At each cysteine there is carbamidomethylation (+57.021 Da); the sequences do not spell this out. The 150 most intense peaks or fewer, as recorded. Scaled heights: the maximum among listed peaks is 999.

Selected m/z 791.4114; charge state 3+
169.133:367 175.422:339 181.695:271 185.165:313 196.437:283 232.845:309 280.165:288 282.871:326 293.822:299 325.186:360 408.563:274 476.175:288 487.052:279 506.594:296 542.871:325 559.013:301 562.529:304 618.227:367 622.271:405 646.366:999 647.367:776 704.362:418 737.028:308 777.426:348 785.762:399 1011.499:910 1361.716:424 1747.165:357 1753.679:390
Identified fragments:
y5 646.366
y12 1361.716
b6 622.271
b9 1011.499
y5 isotope 647.367
Ranked matches: {"HNGAQNLYIPVTMSSIPVFQR": "low"}

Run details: The specimen is from Sparus aurata. Recorded for this sample: material: skin mucus; treatment: hypoxia. Protease: trypsin. What were the spectra measured on? Q Exactive.